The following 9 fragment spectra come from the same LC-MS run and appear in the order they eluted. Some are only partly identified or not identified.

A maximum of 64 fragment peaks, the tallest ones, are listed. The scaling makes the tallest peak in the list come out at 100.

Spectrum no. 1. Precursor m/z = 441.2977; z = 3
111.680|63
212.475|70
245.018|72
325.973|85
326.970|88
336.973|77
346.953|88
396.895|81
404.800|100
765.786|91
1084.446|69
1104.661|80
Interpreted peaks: nothing assigned
Proposed sequence: no peptide assigned

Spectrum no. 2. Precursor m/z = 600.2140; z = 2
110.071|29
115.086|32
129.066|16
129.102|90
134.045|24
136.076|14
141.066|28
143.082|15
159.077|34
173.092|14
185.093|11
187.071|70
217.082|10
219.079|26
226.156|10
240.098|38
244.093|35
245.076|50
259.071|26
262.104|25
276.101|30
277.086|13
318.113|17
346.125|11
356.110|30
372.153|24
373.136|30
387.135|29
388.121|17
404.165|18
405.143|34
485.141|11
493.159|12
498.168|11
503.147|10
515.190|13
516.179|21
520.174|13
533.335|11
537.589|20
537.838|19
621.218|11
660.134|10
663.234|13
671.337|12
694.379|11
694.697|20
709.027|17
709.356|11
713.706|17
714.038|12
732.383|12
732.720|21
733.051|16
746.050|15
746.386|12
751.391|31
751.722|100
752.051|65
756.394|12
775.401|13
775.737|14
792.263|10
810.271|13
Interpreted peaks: nothing assigned
Proposed sequence: not identified

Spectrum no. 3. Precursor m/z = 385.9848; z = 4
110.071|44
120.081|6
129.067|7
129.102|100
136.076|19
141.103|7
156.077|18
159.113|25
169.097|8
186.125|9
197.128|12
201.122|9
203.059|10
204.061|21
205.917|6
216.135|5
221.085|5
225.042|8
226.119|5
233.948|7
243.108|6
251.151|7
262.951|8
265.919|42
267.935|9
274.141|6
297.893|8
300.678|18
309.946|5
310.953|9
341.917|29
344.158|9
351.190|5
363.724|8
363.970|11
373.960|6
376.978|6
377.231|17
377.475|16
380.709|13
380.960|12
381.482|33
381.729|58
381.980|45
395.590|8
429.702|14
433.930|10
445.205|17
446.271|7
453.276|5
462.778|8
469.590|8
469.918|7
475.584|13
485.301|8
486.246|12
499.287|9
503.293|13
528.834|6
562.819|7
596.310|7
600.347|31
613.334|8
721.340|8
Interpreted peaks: nothing assigned
Proposed sequence: none found

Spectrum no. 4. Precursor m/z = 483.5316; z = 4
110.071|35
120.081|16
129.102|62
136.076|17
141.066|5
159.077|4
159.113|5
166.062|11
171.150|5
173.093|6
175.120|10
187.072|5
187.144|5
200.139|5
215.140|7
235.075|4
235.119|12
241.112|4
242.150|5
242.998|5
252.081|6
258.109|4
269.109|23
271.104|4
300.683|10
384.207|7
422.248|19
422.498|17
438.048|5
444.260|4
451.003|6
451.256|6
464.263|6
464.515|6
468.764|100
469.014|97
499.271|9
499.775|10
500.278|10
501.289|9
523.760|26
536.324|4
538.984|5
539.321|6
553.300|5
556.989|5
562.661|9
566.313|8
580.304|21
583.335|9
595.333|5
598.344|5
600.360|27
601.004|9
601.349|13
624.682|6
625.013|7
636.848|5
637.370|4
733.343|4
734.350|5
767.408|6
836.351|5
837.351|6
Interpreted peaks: nothing assigned
Proposed sequence: not identified

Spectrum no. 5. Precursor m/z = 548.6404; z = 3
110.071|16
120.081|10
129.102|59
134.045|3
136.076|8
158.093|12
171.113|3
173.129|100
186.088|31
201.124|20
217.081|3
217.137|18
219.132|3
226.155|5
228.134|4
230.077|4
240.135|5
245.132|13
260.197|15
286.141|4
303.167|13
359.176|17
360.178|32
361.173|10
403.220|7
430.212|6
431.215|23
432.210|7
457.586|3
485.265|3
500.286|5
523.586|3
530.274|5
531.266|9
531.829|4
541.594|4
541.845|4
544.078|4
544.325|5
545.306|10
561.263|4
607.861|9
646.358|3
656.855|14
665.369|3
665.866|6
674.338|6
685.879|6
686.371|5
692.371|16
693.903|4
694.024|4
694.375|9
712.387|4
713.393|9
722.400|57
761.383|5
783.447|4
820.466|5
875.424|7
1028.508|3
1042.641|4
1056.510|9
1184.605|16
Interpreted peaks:
173.129 a2+
201.124 b2+
228.134 LGG internal
230.077 GGD internal
240.135 b3-H2O+
260.197 y2+
607.861 y11++
713.393 y14-H2O++
722.400 y14++
1042.641 y9+
Proposed sequence: SLGGDATGVDRNIKKI (90%)

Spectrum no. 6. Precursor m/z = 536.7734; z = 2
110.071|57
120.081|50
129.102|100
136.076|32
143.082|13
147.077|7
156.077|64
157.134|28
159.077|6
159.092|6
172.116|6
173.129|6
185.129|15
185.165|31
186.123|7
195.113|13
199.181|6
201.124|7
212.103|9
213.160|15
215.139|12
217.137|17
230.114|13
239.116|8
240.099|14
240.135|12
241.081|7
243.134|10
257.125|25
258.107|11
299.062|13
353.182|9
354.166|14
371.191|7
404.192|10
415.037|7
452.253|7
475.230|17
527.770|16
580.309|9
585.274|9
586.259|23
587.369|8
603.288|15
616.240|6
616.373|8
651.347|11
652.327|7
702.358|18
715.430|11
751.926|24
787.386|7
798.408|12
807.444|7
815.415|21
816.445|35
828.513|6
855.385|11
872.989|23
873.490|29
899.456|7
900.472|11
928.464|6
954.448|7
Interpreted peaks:
110.071 Imm-H
120.081 Imm-F
156.077 y1+
185.165 LV-CO internal
213.160 LV internal
215.139 EL-CO internal
230.114 a2+
239.116 y2-H2O+
240.099 b2-H2O+
241.081 b2-NH3+
243.134 EL internal
257.125 y2+
258.107 b2+
353.182 b3-H2O+
354.166 b3-NH3+
371.191 b3+
404.192 y3+
452.253 b4-H2O+
475.230 y4+
527.770 precursor-H2O++
580.309 b5-H2O+
585.274 y5-H2O+
586.259 y5-NH3+
603.288 y5+
651.347 b6-H2O+
652.327 b6-NH3+
702.358 y6+
798.408 b7-H2O+
899.456 b8-H2O+
Proposed sequence: QELVQAFTH (99%)

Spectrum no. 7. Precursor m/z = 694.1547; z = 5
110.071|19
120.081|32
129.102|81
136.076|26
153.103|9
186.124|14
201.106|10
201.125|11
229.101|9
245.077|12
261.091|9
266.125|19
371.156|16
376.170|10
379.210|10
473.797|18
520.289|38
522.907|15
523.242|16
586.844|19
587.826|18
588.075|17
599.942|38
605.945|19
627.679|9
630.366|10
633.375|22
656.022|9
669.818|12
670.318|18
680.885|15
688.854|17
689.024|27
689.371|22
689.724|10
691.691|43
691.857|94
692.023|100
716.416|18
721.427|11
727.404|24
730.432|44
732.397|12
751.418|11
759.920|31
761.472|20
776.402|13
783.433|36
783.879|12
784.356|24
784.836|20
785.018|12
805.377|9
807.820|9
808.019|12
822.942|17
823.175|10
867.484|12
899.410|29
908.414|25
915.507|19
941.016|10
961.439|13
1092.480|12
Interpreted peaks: nothing assigned
Proposed sequence: none found

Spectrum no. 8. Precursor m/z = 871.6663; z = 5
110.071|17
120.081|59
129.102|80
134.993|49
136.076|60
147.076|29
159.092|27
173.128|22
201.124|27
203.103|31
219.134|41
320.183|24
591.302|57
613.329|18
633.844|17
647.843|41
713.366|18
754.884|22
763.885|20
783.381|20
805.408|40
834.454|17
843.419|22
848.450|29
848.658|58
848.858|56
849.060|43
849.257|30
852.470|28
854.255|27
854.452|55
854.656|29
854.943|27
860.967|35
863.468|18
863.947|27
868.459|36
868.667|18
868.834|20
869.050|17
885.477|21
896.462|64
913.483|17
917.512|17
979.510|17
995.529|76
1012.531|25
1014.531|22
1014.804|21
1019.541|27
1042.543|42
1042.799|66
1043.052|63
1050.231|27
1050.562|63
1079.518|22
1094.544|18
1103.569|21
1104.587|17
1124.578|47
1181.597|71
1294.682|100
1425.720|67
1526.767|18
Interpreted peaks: nothing assigned
Proposed sequence: unassigned

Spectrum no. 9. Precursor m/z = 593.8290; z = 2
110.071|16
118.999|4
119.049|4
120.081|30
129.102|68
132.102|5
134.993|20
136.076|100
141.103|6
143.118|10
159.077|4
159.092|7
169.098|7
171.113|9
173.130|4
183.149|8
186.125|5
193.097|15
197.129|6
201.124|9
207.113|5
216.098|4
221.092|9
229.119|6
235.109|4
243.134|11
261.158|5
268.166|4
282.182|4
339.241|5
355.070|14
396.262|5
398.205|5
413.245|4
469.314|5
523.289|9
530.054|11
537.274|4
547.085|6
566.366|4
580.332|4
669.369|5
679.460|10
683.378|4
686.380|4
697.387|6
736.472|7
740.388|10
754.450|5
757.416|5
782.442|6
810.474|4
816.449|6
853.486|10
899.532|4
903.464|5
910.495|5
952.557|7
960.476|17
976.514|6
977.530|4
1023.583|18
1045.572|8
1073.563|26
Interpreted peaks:
120.081 Imm-F
132.102 y1+
136.076 Imm-Y
669.369 y6+
740.388 y7+
853.486 y8+
910.495 y9+
1073.563 y10+
Proposed sequence: LYGLAGFGYII (75%) / something else (25%)

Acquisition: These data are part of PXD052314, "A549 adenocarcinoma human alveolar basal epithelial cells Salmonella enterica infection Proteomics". Species listed for the study: Escherichia coli and Homo sapiens. Recorded for this sample: strain: A549; material: cells. The samples were not digested with a protease. Mass spectrometer: Orbitrap Exploris 480. Fragmentation method: HCD.